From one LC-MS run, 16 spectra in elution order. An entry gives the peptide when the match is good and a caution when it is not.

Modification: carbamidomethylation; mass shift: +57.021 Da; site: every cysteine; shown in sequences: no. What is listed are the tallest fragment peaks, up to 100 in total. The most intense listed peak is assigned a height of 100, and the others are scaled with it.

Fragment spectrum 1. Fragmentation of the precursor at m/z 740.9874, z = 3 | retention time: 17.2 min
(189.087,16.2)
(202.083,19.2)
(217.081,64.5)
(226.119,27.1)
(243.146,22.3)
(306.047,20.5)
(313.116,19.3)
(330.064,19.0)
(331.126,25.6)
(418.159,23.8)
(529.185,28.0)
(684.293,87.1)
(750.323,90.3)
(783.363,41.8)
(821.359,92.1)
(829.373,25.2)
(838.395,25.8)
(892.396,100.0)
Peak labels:
ion	m/z
y9	892.396
y8	821.359
y7	750.323
int. PNDKND	684.293
b2	217.081
b5-H2O	529.185
b3	331.126
y16-NH3 2+	829.373
b4	418.159
int. KN	243.146
b3-H2O	313.116
int. NS	202.083
a2	189.087
Best hit: TDNSEPNDKNDVAASSDENKA [0.90]
PTMs: none | Formula: C86H137N27O42 | Error: -0.5 ppm | Taxon: Phaeocystis antarctica

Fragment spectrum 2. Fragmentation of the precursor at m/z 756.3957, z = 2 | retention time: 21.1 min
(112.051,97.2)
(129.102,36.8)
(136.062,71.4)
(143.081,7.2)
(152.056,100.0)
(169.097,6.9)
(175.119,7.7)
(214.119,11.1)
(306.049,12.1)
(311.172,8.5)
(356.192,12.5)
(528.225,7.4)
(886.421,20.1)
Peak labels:
ion	m/z
y7	886.421
b5	356.192
b3	214.119
y1	175.119
b2	143.081
Best hit: AAAAAAAKPEDEQIR [0.90]
PTMs: none | Formula: C63H106N20O23 | Error: +1.9 ppm | Taxon: Phaeocystis antarctica

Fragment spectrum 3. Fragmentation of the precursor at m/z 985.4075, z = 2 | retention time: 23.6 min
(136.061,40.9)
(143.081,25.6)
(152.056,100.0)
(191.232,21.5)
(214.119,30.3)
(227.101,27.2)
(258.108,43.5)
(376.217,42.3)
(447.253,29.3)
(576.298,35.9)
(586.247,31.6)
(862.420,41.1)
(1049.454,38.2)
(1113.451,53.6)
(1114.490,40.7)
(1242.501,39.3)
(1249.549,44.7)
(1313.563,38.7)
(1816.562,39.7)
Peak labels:
ion	m/z
y10	1113.451
int. AEG	258.108
y3	376.217
y11	1242.501
y10-CH4SO	1049.454
y5	576.298
b7	586.247
b3	214.119
y4	447.253
b2	143.081
Best hit: AAAEGGEAAEGM(ox)AM(ox)DEATQK [0.90]
PTMs: oxidation on M12 and oxidation on M14 | Formula: C76H124N22O35S2 | Error: -1.8 ppm | Taxon: Phaeocystis antarctica

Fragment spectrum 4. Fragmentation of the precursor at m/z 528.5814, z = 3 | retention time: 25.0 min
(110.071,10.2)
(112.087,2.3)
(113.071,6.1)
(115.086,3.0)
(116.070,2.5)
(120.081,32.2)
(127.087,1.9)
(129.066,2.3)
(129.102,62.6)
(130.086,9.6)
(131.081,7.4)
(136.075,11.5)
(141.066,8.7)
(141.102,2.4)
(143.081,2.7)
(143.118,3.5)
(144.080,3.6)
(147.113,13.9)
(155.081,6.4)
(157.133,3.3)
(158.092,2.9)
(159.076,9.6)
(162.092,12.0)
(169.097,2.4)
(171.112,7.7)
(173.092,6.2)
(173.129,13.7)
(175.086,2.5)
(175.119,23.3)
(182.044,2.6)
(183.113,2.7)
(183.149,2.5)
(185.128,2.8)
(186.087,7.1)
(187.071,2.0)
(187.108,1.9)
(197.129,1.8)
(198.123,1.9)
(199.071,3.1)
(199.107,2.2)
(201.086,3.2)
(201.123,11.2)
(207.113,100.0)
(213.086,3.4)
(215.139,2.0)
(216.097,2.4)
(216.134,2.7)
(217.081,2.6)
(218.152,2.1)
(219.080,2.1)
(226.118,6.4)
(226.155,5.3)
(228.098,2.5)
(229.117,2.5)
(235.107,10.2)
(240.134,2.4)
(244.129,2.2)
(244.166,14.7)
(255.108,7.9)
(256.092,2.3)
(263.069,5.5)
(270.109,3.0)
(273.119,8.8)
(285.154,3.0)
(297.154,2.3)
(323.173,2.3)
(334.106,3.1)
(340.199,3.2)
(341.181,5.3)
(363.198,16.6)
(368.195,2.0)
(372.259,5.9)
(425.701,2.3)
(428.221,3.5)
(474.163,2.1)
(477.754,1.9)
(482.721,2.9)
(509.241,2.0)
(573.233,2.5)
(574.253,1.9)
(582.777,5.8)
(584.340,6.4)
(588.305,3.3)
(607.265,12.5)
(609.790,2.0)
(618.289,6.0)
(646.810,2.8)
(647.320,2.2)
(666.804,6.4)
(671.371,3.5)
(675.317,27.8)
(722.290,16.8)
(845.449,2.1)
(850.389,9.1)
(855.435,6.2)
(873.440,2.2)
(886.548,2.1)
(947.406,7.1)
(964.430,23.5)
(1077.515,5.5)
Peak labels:
ion	m/z
a2	207.113
imm F	120.081
y13 2+	675.317
y8	964.430
y1	175.119
y6	722.290
y3	363.198
int. SI-CO	173.129
y5	607.265
int. SI	201.123
b2	235.107
int. AS	159.076
y7	850.389
int. GGAS	273.119
int. AS-H2O	141.066
int. AS-CO	131.081
int. GGA	186.087
y8-NH3	947.406
y13-NH3 2+	666.804
y11 2+	618.289
y10 2+	582.777
y9	1077.515
y1-NH3	158.092
y8 2+	482.721
y12 2+	646.810
int. SI-H2O	183.113
int. KD-CO	216.134
int. GAS	216.097
imm R-NH3	112.087
int. GA	129.066
y7 2+	425.701
int. KD	244.129
Best hit: SFGGASINKDEDSTR [0.99]
PTMs: none | Formula: C64H102N20O27 | Error: +0.0 ppm | Taxon: Phaeocystis antarctica

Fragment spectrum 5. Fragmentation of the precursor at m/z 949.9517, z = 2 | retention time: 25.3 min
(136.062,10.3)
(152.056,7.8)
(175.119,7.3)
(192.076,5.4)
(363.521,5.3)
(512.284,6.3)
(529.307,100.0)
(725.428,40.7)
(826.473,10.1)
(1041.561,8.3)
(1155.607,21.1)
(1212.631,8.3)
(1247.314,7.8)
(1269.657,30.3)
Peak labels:
ion	m/z
y5	529.307
y7	725.428
y15	1269.657
y13	1155.607
y8	826.473
y11	1041.561
y14	1212.631
y1	175.119
y5-NH3	512.284
Best hit: AANGSGGDGGGGGGTTPVPGTVR [0.90]
PTMs: none | Formula: C75H123N27O31 | Error: +0.5 ppm | Taxon: Phaeocystis antarctica

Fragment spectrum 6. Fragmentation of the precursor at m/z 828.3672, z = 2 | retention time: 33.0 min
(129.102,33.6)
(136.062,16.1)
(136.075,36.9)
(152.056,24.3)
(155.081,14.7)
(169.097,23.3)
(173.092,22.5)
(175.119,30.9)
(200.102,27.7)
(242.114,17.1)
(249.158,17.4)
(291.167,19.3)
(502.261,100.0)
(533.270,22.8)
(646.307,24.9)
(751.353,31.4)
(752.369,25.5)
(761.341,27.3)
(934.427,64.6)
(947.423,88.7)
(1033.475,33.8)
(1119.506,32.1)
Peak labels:
ion	m/z
y5	502.261
y9	947.423
imm Y	136.075
y1-H2O	129.102
y11	1119.506
b2	200.102
y8	761.341
y7	646.307
int. TA	173.092
y3	291.167
int. GSP	242.114
int. TA-H2O	155.081
Best hit: AQSSYTAWDGSPNSGK [0.90]
PTMs: none | Formula: C70H102N20O27 | Error: -1.5 ppm | Taxon: Phaeocystis antarctica

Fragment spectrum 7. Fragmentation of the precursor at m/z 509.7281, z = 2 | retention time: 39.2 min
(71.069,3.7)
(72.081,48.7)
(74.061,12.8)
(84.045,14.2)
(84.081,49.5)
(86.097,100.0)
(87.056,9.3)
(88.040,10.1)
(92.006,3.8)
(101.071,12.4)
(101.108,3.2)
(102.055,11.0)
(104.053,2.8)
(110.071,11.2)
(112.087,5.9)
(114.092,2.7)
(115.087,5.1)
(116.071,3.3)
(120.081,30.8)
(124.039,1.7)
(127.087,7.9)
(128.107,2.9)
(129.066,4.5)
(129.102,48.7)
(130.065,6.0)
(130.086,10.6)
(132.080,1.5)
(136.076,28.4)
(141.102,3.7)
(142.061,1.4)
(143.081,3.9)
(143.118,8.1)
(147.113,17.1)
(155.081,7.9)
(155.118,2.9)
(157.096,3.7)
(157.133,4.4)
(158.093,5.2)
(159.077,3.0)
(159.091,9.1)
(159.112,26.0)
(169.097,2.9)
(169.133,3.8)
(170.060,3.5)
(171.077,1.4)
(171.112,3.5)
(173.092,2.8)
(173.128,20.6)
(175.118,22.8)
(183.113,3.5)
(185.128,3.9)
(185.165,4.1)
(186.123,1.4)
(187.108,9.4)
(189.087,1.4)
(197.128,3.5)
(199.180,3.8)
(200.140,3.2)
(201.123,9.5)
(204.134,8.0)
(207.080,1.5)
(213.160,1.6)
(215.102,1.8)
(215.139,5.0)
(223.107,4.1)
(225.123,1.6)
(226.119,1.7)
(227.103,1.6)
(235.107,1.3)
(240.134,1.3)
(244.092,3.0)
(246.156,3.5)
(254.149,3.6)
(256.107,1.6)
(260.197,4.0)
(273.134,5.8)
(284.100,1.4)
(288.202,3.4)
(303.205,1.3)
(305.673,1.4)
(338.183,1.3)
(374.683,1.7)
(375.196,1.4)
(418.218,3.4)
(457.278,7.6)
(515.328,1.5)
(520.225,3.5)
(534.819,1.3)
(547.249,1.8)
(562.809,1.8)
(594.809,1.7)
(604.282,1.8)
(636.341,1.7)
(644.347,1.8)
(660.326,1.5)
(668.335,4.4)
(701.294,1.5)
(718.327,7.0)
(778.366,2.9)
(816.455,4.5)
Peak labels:
ion	m/z
y1	175.118
imm E-H2O	84.045
imm E	102.055
a1	87.056
imm W	159.091
y6	718.327
imm R-NH3	112.087
a2	273.134
y1-NH3	158.093
y3	418.218
y5	604.282
y6-NH3	701.294
b2-NH3	284.100
Best hit: NWNGEGWR [0.90]
PTMs: none | Formula: C45H59N15O13 | Error: -0.0 ppm | Taxon: Phaeocystis antarctica

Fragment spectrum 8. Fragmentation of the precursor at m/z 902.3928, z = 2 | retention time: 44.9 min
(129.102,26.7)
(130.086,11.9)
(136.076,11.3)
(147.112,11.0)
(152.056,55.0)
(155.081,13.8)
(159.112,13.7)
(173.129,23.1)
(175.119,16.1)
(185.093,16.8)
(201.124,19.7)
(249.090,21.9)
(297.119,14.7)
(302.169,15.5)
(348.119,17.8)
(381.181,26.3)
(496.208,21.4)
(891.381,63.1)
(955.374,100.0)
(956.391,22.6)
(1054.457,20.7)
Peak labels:
ion	m/z
y9	955.374
y1-H2O	129.102
y3	381.181
a2	173.129
int. TM(ox)	249.090
y4	496.208
y10	1054.457
b2	201.124
b3	302.169
y1-NH3	130.086
y1	147.112
Best hit: SITTM(ox)EAVGEMAADM(ox)SK [0.90]
PTMs: oxidation on M5 and oxidation on M15 | Formula: C71H122N18O30S3 | Error: -1.4 ppm

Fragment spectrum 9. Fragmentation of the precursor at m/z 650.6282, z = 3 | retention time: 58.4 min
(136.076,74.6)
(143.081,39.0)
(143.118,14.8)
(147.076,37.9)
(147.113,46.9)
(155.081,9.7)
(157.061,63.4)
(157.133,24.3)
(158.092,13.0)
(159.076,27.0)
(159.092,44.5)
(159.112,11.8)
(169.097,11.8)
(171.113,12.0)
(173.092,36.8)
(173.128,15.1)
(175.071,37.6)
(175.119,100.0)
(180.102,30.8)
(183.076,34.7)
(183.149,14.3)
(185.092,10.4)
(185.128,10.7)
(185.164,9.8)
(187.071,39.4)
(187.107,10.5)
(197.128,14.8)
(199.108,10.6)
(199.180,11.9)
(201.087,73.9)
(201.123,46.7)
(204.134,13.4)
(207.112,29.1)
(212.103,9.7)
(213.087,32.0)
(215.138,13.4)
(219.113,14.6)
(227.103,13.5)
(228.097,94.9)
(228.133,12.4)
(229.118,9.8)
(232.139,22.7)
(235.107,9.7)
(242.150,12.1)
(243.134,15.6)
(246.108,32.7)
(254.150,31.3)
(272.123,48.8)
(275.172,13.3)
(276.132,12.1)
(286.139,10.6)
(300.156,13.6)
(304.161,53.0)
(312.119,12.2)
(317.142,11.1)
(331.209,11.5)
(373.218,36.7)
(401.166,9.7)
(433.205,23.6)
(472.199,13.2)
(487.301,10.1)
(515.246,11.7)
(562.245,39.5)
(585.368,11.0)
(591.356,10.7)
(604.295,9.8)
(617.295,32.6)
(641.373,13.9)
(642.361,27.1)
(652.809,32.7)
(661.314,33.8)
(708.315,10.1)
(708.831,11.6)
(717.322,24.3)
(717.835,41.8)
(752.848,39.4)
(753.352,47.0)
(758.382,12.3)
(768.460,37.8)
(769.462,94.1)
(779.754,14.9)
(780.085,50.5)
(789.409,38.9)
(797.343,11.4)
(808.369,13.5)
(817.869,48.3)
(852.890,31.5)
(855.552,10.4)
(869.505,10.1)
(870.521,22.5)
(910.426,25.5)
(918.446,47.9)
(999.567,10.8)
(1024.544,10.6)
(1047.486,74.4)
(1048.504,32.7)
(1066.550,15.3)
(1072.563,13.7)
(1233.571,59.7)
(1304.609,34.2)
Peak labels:
ion	m/z
y1	175.119
b3-H2O	228.097
y8	1047.486
b2-H2O	157.061
y9	1233.571
y2	304.161
int. AAE	272.123
y7	918.446
y12 2+ 13C	753.352
imm W	159.092
y4	562.245
y12 2+	752.848
y6	789.409
a2	147.076
b2	175.071
y10	1304.609
y5	661.314
y10 2+	652.809
b3	246.108
y9 2+	617.295
y14 2+	852.890
y11 2+	717.322
y3	433.205
y13-H2O 2+	808.369
y1-NH3	158.092
y8-H2O 2+	515.246
b4	317.142
int. AEAE	401.166
Best hit: SSAAEAEAWEEKVEEER [0.99]
PTMs: none | Formula: C81H124N22O34 | Error: -1.2 ppm | Taxon: Phaeocystis antarctica

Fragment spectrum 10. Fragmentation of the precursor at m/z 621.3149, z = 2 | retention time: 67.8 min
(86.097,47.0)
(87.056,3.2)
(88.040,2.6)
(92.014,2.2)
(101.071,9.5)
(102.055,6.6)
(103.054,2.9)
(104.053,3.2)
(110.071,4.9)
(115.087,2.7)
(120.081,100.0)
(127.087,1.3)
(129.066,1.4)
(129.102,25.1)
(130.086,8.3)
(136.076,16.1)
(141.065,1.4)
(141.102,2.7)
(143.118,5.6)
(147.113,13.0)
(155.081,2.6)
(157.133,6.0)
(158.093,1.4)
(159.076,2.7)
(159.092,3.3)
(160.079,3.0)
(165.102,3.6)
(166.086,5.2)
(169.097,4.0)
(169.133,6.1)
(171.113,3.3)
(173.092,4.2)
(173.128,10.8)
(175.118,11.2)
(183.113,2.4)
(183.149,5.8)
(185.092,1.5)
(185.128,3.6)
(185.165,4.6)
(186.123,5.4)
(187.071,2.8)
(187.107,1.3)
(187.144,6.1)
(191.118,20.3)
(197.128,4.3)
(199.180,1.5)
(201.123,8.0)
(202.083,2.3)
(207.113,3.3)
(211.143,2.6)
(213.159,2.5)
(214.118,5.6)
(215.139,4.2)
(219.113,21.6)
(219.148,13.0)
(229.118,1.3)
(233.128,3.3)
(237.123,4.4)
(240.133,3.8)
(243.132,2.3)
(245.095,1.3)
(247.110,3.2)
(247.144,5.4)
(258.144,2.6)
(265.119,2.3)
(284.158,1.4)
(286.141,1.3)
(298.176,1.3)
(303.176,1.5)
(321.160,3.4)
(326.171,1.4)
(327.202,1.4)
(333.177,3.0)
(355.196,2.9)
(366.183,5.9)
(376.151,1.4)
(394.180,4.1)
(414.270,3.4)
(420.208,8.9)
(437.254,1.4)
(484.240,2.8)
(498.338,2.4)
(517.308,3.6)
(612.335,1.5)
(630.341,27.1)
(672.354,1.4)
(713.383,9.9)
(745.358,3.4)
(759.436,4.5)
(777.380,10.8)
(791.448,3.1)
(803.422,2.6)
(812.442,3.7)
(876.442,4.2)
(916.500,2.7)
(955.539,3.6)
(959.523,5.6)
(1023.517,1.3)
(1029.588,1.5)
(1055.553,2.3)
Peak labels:
ion	m/z
imm F	120.081
imm L/I	86.097
y6	630.341
y1-H2O	129.102
b2	219.113
a2	191.118
int. FV-CO	219.148
y1	147.113
y7	777.380
int. LS-CO	173.128
y7-CH4SO	713.383
y4	420.208
y1-NH3	130.086
int. LS	201.123
imm E	102.055
b3	366.183
int. PL-CO	183.149
y9-CH4SO	959.523
int. FV	247.144
y8	876.442
int. FVM(ox)	394.180
imm M	104.053
int. VM(ox)	247.110
y3	333.177
int. PLSG	355.196
int. GE	187.071
int. PLSGE	484.240
int. GE-CO	159.076
y2-H2O	258.144
int. PL	211.143
int. LS-H2O	183.113
y6-H2O	612.335
int. M(ox)P	245.095
int. PLS	298.176
y9	1023.517
Best hit: FAFVM(ox)PLSGEK [0.99]
PTMs: oxidation on M5 | Formula: C58H88N12O16S | Error: -0.8 ppm | Taxon: Phaeocystis antarctica

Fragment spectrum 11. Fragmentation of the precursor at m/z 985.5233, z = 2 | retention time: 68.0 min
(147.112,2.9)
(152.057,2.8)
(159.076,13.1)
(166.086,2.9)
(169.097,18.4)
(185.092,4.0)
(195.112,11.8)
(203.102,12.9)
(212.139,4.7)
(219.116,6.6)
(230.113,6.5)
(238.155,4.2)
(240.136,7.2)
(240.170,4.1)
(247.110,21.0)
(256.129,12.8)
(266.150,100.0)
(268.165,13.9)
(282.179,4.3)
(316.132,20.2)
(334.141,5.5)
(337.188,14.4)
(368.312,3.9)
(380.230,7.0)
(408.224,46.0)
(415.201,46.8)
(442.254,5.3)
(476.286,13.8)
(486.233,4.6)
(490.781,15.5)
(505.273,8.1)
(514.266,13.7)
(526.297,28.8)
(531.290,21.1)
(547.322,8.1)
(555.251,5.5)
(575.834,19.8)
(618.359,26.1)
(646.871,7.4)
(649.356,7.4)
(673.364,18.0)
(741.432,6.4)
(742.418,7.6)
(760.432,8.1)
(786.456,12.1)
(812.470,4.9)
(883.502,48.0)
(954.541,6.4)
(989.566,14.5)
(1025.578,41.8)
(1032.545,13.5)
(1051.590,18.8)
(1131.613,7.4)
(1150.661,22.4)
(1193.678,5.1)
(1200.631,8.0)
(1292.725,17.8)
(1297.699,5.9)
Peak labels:
ion	m/z
int. APP	266.150
b10	883.502
int. PAVM(ox)	415.201
b5	408.224
b12	1025.578
int. PPAPPA	531.290
int. M(ox)VS-H2O	316.132
b8	673.364
b15	1292.725
b4	337.188
int. PAV	268.165
int. PPAPI	476.286
int. PAVM(ox)V	514.266
y2	203.102
y3-H2O	256.129
int. PPAPIA	547.322
b6	505.273
y13	1200.631
b3	240.136
a5	380.230
int. SAA	230.113
b11	954.541
y14	1297.699
int. M(ox)VS	334.141
b14	1193.678
a3	212.139
y2-H2O	185.092
Best hit: AAPPAPPAPIAAPAVM(ox)VSAASP [0.99]
PTMs: oxidation on M16 | Formula: C89H144N22O26S | Error: -1.1 ppm | Taxon: Phaeocystis antarctica

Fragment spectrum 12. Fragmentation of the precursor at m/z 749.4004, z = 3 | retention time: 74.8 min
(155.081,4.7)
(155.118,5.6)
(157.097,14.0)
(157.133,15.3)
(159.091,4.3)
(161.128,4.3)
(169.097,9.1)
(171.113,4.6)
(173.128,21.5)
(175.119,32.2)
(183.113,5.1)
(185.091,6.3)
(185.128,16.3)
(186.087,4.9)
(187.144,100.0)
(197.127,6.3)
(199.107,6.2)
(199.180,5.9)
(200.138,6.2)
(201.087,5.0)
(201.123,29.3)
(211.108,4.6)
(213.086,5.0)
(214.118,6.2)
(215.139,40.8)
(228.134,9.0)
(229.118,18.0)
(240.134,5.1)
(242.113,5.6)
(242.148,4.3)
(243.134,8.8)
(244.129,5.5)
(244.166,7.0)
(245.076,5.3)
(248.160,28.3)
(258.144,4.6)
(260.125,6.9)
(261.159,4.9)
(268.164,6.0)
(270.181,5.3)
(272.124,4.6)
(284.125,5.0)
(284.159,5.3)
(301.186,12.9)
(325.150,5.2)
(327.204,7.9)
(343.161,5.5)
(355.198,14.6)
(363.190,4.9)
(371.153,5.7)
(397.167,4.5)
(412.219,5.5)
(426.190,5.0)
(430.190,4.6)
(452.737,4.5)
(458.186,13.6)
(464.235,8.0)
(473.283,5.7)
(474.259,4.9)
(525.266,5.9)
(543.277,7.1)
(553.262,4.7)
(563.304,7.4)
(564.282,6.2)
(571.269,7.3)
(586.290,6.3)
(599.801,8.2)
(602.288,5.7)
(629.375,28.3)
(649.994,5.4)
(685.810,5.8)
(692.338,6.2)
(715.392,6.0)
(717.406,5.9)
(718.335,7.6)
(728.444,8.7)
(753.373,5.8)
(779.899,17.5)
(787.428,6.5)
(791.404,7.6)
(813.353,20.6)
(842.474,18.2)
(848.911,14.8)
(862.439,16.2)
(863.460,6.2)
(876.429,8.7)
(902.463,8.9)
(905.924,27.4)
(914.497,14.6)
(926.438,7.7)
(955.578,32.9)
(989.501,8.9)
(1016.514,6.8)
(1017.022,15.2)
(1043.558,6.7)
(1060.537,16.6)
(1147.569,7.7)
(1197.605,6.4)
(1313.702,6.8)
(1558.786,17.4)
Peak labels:
ion	m/z
a2	187.144
b2	215.139
y2	248.160
y14 2+	779.899
y14	1558.786
y19 2+ 13C	1017.022
b4-H2O	355.198
y8-H2O	902.463
y4	464.235
y10	1147.569
y7	791.404
y5	563.304
int. SAT	260.125
y19 2+	1016.514
b2-H2O	197.127
y6	692.338
int. SAT-H2O	242.113
int. PADK	412.219
b3-H2O	284.159
int. PAD	284.125
y3	363.190
b5	474.259
Best hit: TLSATLTPADKNLEVEVTDTK [0.99]
PTMs: none | Formula: C96H164N24O37 | Error: +4.6 ppm | Taxon: Phaeocystis antarctica

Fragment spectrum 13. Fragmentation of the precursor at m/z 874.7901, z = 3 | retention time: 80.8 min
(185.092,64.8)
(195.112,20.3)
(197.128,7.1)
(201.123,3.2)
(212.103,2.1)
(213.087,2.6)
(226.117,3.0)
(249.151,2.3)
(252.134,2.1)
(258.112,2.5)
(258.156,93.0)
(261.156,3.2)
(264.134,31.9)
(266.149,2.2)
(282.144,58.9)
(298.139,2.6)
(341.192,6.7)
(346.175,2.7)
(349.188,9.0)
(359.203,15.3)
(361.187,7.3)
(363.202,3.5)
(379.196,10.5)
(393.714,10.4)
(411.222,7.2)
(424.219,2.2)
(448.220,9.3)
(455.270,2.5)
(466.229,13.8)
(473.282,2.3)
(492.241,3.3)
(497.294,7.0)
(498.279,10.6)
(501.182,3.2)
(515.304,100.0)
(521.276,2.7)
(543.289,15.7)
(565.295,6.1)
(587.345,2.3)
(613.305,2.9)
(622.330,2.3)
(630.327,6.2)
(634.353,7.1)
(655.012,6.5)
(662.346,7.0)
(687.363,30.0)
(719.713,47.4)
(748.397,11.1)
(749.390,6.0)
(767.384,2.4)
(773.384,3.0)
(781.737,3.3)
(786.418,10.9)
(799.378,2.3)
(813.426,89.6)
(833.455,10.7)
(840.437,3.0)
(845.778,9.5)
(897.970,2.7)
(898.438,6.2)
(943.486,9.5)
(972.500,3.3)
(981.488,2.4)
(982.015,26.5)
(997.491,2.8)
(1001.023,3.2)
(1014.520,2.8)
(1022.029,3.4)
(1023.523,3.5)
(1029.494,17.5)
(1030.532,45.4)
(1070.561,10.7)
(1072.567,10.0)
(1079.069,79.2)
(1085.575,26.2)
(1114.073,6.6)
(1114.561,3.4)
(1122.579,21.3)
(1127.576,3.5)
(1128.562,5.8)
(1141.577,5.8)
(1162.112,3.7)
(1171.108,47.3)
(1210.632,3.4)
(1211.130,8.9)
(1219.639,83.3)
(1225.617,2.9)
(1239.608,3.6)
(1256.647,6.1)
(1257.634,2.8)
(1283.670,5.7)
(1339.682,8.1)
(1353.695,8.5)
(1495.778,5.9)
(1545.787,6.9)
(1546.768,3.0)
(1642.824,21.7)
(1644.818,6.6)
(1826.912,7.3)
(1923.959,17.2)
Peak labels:
ion	m/z
y4	515.304
y4 2+	258.156
y24 3+	813.426
y24 2+	1219.639
y21 2+	1079.069
b2	185.092
b3	282.144
y23 2+	1171.108
y20 2+	1030.532
b3-H2O	264.134
y19 2+	982.015
y10	1085.575
y22 2+	1122.579
int. PP	195.112
y10 2+	543.289
b5	466.229
y14 2+	748.397
y7	786.418
y21-NH3 2+	1070.561
y16 2+	833.455
y4-NH3	498.279
b4	379.196
y7 2+	393.714
y25 3+	845.778
b5-H2O	448.220
y24-NH3 2+	1211.130
b4-H2O	361.187
int. PVVD	411.222
int. PV	197.128
y4-H2O	497.294
int. PSR	341.192
y22-NH3 2+	1114.073
y5	630.327
y8-NH3	898.438
int. PPAEGL	565.295
y14	1495.778
y23-H2O 2+	1162.112
b12	1127.576
int. PPPA	363.202
y24-H2O 2+	1210.632
y20-NH3 2+	1022.029
y5-NH3	613.305
y9	1014.520
y17 2+	897.970
int. DP	213.087
int. PAE	298.139
y4-H2O 2+	249.151
int. PPA	266.149
Best hit: SPPPSPPPAEGLPVVDAVEGVDPSRR [0.99]
PTMs: none | Formula: C115H184N32O38 | Error: +1.3 ppm | Taxon: Phaeocystis antarctica

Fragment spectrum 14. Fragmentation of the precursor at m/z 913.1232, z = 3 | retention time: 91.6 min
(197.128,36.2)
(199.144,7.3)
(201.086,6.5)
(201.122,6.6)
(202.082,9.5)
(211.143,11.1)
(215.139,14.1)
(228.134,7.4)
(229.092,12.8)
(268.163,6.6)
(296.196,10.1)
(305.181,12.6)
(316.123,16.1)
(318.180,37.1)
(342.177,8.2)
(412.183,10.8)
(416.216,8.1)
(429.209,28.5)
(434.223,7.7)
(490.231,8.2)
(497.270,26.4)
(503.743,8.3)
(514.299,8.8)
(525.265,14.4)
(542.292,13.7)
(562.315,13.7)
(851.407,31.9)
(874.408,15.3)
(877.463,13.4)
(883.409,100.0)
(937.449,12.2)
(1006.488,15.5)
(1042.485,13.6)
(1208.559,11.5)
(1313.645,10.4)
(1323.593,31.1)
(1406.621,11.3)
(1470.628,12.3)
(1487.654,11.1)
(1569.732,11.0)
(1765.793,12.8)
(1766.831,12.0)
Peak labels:
ion	m/z
y16 2+	883.409
int. IFG	318.180
int. PV	197.128
y16-CH4SO 2+	851.407
y12	1323.593
b4	429.209
int. SNN	316.123
y16-H2O 2+	874.408
b5-NH3	525.265
y5	562.315
b5	542.292
y8	877.463
int. NN	229.092
y16	1765.793
y3	305.181
y13	1470.628
y11	1208.559
y13-CH4SO	1406.621
int. LP	211.143
b4-NH3	412.183
int. PVV	296.196
int. SN	202.082
a5	514.299
int. NNL	342.177
y4-H2O	416.216
y4	434.223
int. NL	228.134
int. VV	199.144
int. GLP	268.163
b2	201.122
Best hit: LSNNLIFGLPVVM(ox)DTDDDSIKEGTK [0.90]
PTMs: oxidation on M13 | Formula: C118H193N29O43S | Error: -1.8 ppm | Taxon: Phaeocystis antarctica

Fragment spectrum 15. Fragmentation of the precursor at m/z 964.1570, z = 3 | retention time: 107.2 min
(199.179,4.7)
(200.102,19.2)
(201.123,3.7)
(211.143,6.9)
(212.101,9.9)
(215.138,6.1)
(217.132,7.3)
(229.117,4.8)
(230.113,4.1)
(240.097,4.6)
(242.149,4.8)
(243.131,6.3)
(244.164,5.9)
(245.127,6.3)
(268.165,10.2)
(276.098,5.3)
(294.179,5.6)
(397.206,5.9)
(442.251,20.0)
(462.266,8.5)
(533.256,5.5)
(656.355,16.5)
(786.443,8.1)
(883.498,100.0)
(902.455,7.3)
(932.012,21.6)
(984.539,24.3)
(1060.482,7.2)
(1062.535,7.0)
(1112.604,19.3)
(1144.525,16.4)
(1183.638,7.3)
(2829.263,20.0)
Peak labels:
ion	m/z
y9	883.498
y10	984.539
y9 2+	442.251
y11	1112.604
int. AQ	200.102
b3	268.165
int. PGG	212.101
y4	462.266
y8	786.443
int. PF-CO	217.132
y12	1183.638
int. LP	211.143
int. PF	245.127
int. QT	230.113
int. IS	201.123
Best hit: GLPFTSTEQDVAQWFAQTPGGPISVTR [0.90]
PTMs: none | Formula: C130H196N34O41 | Error: +6.7 ppm

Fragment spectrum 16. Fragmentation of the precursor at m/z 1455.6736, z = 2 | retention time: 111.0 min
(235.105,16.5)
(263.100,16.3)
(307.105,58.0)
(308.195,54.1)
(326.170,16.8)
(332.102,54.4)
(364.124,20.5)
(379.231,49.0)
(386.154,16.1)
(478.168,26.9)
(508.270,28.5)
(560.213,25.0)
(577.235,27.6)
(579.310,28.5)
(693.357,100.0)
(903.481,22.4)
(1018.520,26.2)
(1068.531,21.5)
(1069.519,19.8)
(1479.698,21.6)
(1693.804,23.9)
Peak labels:
ion	m/z
y2	307.105
int. NGC	332.102
int. IPP	308.195
int. PPLA	379.231
int. PPLAE	508.270
int. PPLAEA	579.310
y5	577.235
y4	478.168
y5-NH3	560.213
b10	1068.531
y3	364.124
int. PID	326.170
a2	235.105
b2	263.100
Best hit: DFIPPLAEANPIDAFGFCSTGIVNGCQ [0.60]; else none of these [0.40]

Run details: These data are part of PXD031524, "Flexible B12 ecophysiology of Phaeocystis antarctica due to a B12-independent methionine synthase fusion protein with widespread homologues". The sample comes from Phaeocystis antarctica. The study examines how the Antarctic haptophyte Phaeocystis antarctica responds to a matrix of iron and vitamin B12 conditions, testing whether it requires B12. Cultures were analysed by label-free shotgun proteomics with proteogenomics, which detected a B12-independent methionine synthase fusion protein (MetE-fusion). Digestion of the proteins employed trypsin. Instrument = Q Exactive.